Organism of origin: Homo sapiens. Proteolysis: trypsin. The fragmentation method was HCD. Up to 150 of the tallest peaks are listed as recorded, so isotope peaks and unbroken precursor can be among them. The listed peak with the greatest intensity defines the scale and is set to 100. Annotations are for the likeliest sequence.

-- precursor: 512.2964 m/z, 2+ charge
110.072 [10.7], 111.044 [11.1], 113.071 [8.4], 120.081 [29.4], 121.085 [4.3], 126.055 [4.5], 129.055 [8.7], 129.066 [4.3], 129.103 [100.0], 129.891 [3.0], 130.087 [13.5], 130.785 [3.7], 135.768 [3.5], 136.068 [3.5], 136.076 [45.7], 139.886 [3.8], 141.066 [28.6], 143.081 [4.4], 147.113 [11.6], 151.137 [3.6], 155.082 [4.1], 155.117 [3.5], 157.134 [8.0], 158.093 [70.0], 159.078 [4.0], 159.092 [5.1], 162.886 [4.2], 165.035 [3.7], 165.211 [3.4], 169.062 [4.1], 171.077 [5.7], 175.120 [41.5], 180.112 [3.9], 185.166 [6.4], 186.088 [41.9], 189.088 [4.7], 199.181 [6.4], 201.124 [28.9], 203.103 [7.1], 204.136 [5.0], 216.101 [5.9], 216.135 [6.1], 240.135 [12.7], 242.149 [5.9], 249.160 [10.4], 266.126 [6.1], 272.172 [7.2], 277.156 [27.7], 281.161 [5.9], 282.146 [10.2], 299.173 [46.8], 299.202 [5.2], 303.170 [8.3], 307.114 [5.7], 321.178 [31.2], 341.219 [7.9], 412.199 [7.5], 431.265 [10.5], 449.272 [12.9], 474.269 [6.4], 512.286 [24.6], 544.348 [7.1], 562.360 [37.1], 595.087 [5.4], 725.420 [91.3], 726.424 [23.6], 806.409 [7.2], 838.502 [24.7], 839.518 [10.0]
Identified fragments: 147.113: y1; 321.178: y3; 449.272: y4; 562.360: y5; 725.420: y6; 838.502: y7; 186.088: b2; 299.173: b3; 129.103: y1-H2O; 130.087: y1-NH3; 216.135: y2-H2O; 303.170: y3-H2O; 431.265: y4-H2O; 544.348: y5-H2O; 169.062: b2-NH3; 281.161: b3-H2O; 282.146: b3-NH3; 158.093: a2; 249.160: int(LY-CO); 277.156: int(LY); 136.076: Y immonium; 726.424: y6 13C
Possible identities: {"NALYIKSSK": 0.99}
Mods: none; Molecular formula: C46H78N12O14; Theoretical neutral mass: 1022.5760 Da; Error: +2.1 ppm; Protein: Ubiquitin carboxyl-terminal hydrolase 14 (USP14, P54578); Organism: Homo sapiens; Observed mass: 1022.578 Da; Residues the ladder does not order: N1-A2